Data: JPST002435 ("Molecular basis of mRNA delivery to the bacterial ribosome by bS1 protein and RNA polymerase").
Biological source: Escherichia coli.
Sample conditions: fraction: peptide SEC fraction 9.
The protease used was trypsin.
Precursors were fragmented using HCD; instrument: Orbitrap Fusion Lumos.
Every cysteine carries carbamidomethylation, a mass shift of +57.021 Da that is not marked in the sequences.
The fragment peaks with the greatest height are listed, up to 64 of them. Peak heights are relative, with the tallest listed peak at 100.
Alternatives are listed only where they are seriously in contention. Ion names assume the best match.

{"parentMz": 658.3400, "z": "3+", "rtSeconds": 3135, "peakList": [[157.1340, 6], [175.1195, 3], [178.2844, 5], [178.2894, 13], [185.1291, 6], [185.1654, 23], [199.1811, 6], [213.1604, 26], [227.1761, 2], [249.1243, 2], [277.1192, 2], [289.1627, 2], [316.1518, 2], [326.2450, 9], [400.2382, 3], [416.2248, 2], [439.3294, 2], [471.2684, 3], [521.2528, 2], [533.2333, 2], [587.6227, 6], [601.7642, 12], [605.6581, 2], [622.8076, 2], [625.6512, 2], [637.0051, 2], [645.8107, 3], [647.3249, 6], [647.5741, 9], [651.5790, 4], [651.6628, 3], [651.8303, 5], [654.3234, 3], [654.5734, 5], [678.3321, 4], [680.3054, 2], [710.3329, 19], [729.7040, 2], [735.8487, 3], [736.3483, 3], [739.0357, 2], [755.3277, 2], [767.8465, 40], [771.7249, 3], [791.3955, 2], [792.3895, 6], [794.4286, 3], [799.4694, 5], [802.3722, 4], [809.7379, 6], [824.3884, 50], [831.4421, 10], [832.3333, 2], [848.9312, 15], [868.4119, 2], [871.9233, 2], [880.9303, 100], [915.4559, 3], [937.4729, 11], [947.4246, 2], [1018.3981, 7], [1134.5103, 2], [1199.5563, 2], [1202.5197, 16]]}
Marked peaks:
y_1 175.1195
y_5 680.3054
y_9 1134.5103
y_10++ 645.8107
y_11++ 710.3329
y_12++ 767.8465
y_13++ 824.3884
y_14++ 880.9303
y_14+++ 587.6227
y_15++ 937.4729
b_2 213.1604
b_3 326.2450
b_4 439.3294
y_11-CH4SO++ 678.3321
y_12-CH4SO++ 735.8487
y_13-CH4SO++ 792.3895
y_14-CH4SO++ 848.9312
y_14-H2O++ 871.9233
a_2 185.1654
p-CH4SO+++ 637.0051
LL-CO internal 199.1811
LL internal 227.1761
y_12-CH4SO++ iso1 736.3483
Peptide: VLLIDERPEEVTEM(+15.99)QR
Confidence: 0.99
Modifications: oxidation on M14 | Elemental formula: C83H141N23O30S | Error: +2.3 ppm | Cleavages seen: 9 of 15 | Organism: Escherichia coli | Neutral mass: 1971.998 Da | Termini: one end was not made by the enzyme